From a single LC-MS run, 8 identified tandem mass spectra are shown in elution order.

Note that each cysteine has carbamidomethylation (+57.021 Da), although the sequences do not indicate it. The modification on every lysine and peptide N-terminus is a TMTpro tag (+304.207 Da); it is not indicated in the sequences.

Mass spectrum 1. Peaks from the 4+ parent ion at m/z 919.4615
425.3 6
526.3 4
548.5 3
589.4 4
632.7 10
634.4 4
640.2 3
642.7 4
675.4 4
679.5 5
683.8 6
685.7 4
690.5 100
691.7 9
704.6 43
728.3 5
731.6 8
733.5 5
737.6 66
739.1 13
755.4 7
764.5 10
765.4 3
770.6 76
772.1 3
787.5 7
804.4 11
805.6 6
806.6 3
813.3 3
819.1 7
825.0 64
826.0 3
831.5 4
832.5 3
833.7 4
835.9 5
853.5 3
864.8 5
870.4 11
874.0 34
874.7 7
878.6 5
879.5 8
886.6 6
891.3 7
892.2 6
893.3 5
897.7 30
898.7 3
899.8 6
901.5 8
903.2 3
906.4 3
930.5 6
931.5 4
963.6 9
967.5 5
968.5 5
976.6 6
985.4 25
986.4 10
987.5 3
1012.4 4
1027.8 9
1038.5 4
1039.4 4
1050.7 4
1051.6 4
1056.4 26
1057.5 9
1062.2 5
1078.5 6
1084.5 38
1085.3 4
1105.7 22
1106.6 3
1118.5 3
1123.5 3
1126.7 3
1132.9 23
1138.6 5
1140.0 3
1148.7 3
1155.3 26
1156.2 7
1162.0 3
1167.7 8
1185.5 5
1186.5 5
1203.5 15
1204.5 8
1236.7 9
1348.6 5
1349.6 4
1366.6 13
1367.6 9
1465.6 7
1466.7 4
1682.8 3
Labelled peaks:
425.3	y3 +YSR
526.3	y4 +T
640.2	y5 +N
755.4	y6 +D
870.4	y7 +D
985.4	y8 +D
1056.4	y9 +A
1203.5	y10 +F
1366.6	y11 +Y
683.8	y11++
1465.6	y12 +V
1051.6	y19++
1148.7	y21++ +PP
589.4	b4
632.7	b8++
690.5	b9++ +D
739.1	b10++ +P
787.5	b11++ +P
963.6	b15++
1027.8	b16++ +Q
1105.7	b18++ +GV
1155.3	b19++ +V
967.5	y8-H2O
1038.5	y9-H2O
1039.4	y9-NH3
1185.5	y10-H2O
1186.5	y10-NH3
1348.6	y11-H2O
804.4	a7
1236.7	b20++ or a8
986.4	y8 13C
1057.5	y9 13C
1204.5	y10 13C
1367.6	y11 13C
1466.7	y12 13C
Hits:
#1 GGAVGGEKDPPPPGTQGVVYFADDDNTYSR (near certain)
Modifications: only the fixed ones
Elemental formula: C149[13C]14H246N38[15N]4O54
Mass error: +0.6 ppm
Cleavages seen: 17 of 29
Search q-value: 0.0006
Residues the ladder does not order: G1-V4, G5-K8, P12-T15, G17-V18, Y28-R30

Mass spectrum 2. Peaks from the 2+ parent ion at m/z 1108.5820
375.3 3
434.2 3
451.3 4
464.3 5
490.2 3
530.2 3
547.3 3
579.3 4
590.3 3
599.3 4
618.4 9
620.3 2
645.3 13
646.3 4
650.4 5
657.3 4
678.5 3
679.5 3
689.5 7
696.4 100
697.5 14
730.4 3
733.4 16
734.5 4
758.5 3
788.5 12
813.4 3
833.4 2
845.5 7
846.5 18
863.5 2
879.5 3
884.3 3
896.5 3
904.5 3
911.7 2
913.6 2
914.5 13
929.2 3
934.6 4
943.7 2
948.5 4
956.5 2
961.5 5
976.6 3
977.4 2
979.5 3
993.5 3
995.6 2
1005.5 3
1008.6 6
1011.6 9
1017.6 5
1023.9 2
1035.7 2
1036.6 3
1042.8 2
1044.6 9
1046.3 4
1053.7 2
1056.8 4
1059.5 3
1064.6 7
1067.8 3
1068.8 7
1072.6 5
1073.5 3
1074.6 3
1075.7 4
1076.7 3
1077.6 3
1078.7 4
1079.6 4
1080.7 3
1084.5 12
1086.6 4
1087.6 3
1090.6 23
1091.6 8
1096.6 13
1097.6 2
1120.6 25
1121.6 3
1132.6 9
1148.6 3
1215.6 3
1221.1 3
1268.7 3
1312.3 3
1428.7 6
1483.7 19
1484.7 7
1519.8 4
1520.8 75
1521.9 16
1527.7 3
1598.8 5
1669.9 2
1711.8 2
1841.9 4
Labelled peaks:
599.3	y5
696.4	y6 +P
1096.6	y10
1268.7	y12 +GD
1428.7	y13 +C
1527.7	y14 +V
1598.8	y15 +A
1669.9	y16 +A
434.2	b1 +E
547.3	b2 +L
618.4	b3 +A
689.5	b4 +A
788.5	b5 +V
948.5	b6 +C
1005.5	b7 +G
1120.6	b8 +D
1520.8	b12
678.5	y6-H2O
1079.6	y10-NH3
697.5	y6 13C
1080.7	y10-NH3 13C
1097.6	y10 13C
1121.6	b8 13C
1521.9	b12 13C
Hits:
#1 ELAAVCGDPSTDPPLLTR (near certain)
Modifications: only the fixed ones
Elemental formula: C89[13C]7H159N23[15N]2O32S
Mass error: +0.7 ppm
Cleavages seen: 10 of 17
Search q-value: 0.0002
Residues the ladder does not order: P9-D12, P14-R18

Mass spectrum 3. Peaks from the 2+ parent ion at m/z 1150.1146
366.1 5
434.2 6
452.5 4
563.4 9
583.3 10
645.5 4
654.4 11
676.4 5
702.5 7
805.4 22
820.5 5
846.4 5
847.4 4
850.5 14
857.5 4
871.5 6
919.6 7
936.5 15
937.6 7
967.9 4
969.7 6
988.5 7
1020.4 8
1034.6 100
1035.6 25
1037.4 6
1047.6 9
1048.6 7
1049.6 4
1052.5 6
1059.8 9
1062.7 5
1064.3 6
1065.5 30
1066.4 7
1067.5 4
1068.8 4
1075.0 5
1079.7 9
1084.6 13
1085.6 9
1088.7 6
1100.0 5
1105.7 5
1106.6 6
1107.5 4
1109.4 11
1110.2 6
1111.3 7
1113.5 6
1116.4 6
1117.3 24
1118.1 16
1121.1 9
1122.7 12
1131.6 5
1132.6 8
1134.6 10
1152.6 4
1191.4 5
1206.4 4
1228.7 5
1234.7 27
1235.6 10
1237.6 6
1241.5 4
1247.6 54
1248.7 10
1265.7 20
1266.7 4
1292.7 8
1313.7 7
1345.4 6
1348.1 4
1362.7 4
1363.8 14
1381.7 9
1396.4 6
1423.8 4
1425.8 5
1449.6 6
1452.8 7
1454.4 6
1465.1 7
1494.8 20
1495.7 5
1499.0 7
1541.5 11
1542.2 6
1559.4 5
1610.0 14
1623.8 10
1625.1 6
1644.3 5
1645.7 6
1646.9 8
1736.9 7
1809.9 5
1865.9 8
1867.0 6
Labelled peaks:
583.3	y5
654.4	y6 +A
850.5	y8 +PV
1034.6	y10 +PS
1234.7	y12 +SI
1363.8	y13 +E
1494.8	y14 +M
1623.8	y15 +E
1736.9	y16 +L
1865.9	y17 +E
434.2	b1 +E
563.4	b2 +E
676.4	b3 +L
805.4	b4 +E
936.5	b5 +M
1065.5	b6 +E
1152.6	b7 +S
1265.7	b8 +I
1362.7	b9 +P
1449.6	b10 +S
919.6	y9-H2O
1047.6	b6-H2O
1134.6	b7-H2O
1247.6	b8-H2O
1237.6	a8
1035.6	y10 13C
1048.6	b6-H2O 13C
1066.4	b6 13C
1235.6	y12 13C
1248.7	b8-H2O 13C
1266.7	b8 13C
1495.7	y14 13C
1867.0	y17 13C
Hits:
#1 EELEMESIPSPVAPLPTR (near certain)
Modifications: only the fixed ones
Elemental formula: C95[13C]7H168N22[15N]2O33S
Mass error: +1.9 ppm
Cleavages seen: 12 of 17
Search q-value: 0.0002
Residues the ladder does not order: P11-V12, P14-R18

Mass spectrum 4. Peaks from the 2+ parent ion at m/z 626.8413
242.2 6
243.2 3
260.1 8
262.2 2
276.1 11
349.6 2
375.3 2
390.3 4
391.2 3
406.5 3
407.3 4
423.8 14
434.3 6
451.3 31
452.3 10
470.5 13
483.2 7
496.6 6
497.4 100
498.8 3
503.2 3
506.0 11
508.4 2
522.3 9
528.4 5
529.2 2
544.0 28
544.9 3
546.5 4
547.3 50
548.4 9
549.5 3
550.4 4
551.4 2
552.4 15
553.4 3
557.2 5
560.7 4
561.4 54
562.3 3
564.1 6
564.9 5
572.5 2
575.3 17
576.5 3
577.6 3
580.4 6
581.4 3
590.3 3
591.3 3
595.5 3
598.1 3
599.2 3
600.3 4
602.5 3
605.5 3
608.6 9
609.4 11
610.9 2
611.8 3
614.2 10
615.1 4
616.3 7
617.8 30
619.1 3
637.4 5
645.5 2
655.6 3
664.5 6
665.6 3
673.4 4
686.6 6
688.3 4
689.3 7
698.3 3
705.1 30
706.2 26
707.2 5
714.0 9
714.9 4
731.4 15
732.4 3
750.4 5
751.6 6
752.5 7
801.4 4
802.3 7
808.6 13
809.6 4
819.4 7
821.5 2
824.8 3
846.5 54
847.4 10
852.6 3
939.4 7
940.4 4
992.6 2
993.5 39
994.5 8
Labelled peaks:
260.1	y2 +QL
407.3	y3 +F
522.3	y4 +D
609.4	y5 +S
819.4	y7 +LP
434.3	b1 +E
547.3	b2 +L
731.4	b4 +PS
846.5	b5 +D
993.5	b6 +F
242.2	y2-H2O
591.3	y5-H2O
688.3	y6-H2O
689.3	y6-NH3
617.8	p-H2O++
548.4	b2 13C
732.4	b4 13C
847.4	b5 13C
994.5	b6 13C
Hits:
#1 ELPSDFQL (near certain)
Modifications: only the fixed ones
Elemental formula: C51[13C]7H90N10[15N]2O18
Mass error: +0.7 ppm
Cleavages seen: 6 of 7
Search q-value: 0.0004
Residues the ladder does not order: Q7-L8

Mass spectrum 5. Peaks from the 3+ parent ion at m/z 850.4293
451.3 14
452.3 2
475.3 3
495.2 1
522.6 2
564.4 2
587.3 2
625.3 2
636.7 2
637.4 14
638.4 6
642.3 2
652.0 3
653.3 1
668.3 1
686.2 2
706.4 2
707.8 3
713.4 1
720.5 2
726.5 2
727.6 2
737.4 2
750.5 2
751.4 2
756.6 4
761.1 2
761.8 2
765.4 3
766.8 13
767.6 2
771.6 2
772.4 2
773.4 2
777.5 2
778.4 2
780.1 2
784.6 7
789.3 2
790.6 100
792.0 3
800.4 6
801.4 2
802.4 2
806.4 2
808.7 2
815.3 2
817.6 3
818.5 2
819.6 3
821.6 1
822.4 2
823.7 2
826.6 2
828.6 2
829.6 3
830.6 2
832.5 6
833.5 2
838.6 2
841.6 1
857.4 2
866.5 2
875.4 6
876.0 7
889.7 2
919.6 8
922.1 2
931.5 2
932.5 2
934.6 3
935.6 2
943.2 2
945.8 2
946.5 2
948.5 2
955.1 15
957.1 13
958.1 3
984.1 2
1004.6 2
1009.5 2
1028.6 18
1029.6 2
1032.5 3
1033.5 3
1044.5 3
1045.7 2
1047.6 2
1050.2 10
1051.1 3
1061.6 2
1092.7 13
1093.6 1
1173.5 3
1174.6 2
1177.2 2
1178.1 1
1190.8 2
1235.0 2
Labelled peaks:
451.3	y1 +K
637.4	y2 +W
800.4	y3 +Y
1004.6	y5 +FG
475.3	b2 +GL
802.4	b5 +PDD
931.5	b6 +E
1044.5	b7 +L
1173.5	b8 +E
957.1	b14++
1050.2	b15++ +W
452.3	y1 13C
638.4	y2 13C
801.4	y3 13C
1045.7	b7 13C
1174.6	b8 13C
Hits:
#1 GLPDDELEEDQFGYWK (very likely)
Modifications: only the fixed ones
Elemental formula: C104[13C]14H171N21[15N]4O37
Mass error: +1.6 ppm
Cleavages seen: 9 of 15
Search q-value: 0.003
Residues the ladder does not order: G1-L2, P3-D5, E9-Q11, F12-G13

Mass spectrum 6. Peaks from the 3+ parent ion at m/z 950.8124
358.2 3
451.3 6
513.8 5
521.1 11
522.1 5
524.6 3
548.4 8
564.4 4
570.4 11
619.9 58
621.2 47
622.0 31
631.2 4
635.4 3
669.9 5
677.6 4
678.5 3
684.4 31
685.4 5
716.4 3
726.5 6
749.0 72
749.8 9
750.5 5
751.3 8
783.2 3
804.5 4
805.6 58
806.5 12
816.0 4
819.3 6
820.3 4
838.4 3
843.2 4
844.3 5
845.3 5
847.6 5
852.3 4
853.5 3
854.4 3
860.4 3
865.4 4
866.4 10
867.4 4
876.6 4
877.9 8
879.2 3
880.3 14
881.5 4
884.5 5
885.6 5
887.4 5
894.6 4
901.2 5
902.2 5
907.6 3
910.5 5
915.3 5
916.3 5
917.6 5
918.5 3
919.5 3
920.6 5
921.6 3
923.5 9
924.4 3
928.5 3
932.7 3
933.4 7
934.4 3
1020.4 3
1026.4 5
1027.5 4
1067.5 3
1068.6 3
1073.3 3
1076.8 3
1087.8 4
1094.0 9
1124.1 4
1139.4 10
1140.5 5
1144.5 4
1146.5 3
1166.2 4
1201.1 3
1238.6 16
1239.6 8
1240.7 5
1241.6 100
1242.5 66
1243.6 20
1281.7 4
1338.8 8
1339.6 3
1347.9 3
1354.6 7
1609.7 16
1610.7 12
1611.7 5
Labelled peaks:
716.4	y6
1144.5	y10
1241.6	y11 +P
621.2	y11++
1354.6	y12 +L
866.4	b4
1026.4	b5 +C
1139.4	b6 +L
570.4	b6++
1238.6	b7 +V
619.9	b7++
684.4	b8++ +E
749.0	b9++ +E
1609.7	b10 +L
805.6	b10++
867.4	b4 13C
1140.5	b6 13C
1239.6	b7 13C
1242.5	y11 13C
1610.7	b10 13C
Hits:
#1 WM(ox)EVCLVEELPPTTELEEGLR (near certain)
Modifications: oxidation on M2
Elemental formula: C119[13C]7H201N27[15N]2O41S2
Mass error: +0.1 ppm
Cleavages seen: 9 of 20
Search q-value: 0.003
Residues the ladder does not order: W1-V4, P12-E15, L16-R21

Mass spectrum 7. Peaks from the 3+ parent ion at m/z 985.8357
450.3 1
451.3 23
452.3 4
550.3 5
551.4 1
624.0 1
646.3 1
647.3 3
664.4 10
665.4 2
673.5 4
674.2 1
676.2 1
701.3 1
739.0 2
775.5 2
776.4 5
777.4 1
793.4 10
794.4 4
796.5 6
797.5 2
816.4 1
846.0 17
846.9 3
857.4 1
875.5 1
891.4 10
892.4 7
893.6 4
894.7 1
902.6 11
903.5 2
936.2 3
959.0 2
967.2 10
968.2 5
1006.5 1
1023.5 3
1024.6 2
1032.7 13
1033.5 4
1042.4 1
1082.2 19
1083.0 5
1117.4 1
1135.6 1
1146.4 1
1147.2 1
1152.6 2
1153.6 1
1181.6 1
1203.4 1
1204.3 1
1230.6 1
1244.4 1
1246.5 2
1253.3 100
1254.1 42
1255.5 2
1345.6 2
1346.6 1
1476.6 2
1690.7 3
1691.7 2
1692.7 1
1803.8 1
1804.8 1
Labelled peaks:
451.3	y1 +K
550.3	y2 +V
664.4	y3 +N
793.4	y4 +E
1023.5	y6 +MV
891.4	b5
1476.6	b10
796.5	b11++ +D
1690.7	b12 +V
846.0	b12++
902.6	b13++ +L
967.2	b14++ +E
1032.7	b15++ +M
1082.2	b16++ +V
1253.3	b19++ +ENV
647.3	y3-NH3
776.4	y4-NH3
452.3	y1 13C
551.4	y2 13C
665.4	y3 13C
777.4	y4-NH3 13C
794.4	y4 13C
1024.6	y6 13C
1691.7	b12 13C
Hits:
#1 QQDSQPEEVMDVLEMVENVK (near certain)
Modifications: only the fixed ones
Elemental formula: C113[13C]14H209N27[15N]4O44S2
Mass error: -0.3 ppm
Cleavages seen: 11 of 19
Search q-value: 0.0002
Residues the ladder does not order: Q1-Q5, P6-M10

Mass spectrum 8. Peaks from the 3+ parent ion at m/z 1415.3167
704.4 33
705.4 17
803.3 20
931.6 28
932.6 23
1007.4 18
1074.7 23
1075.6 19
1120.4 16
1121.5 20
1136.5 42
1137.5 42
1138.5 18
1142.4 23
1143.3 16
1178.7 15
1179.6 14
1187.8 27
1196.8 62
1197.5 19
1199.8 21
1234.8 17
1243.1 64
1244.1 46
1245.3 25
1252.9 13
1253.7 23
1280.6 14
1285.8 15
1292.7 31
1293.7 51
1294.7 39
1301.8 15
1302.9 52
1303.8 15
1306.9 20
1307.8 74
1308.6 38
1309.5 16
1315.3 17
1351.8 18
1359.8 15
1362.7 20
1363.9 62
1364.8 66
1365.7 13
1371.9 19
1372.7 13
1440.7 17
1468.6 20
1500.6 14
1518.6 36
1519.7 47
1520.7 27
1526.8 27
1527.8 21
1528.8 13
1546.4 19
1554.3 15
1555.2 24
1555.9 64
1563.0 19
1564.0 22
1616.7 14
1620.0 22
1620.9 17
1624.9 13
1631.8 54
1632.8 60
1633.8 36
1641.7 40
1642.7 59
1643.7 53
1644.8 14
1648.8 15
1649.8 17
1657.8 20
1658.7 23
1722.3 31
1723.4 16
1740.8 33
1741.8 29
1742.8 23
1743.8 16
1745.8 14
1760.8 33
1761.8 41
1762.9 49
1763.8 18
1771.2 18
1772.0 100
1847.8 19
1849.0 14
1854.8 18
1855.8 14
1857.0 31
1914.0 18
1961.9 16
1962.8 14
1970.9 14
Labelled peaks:
704.4	y6
931.6	y8 +NL
1292.7	y11 +DDM
1526.8	y13 +SF
1641.7	y14 +D
1740.8	y15 +V
1142.4	y19++
1363.9	y23++
803.3	b5
1007.4	b7 +GM(ox)
1136.5	b8 +E
1362.7	b10 +PE
1518.6	b12 +GV
1631.8	b13 +I
1760.8	b14 +E
1847.8	b15 +S
1961.9	b16 +N
1074.7	b17++ +W
1359.8	b22++
1761.8	b29-H2O++
705.4	y6 13C
1527.8	y13 13C
1632.8	b13 13C
1741.8	y15 13C
1849.0	b15 13C
1962.8	b16 13C
Hits:
#1 DNGPDGM(ox)EPEGVIESNWNEIVDSFDDMNLSESLLR (very likely)
Modifications: oxidation on M7
Elemental formula: C173[13C]7H276N44[15N]2O68S2
Mass error: +2.7 ppm
Cleavages seen: 16 of 34
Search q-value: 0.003
Residues the ladder does not order: D1-D5, G6-M7, P9-E10, G11-V12, N18-I20, S23-F24, D25-M27, N28-L29, S30-R35

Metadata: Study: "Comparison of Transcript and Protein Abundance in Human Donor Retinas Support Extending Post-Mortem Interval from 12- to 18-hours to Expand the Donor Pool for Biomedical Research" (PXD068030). Sample organism: Homo sapiens. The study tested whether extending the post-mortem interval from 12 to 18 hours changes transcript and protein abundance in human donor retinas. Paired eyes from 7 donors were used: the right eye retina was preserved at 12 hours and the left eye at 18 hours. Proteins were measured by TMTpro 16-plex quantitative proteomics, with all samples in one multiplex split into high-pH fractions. Sample conditions: material: retina (macular punch inferior to fovea); mixed in multiplex: post-mortem interval 12 h and 18 h, 7 donors; fraction: high pH fraction 21% acetonitrile. Digested with trypsin. Recorded with CID fragmentation (instrument: Orbitrap Eclipse). Fragments were measured at unit resolution, so match them within 0.5 m/z.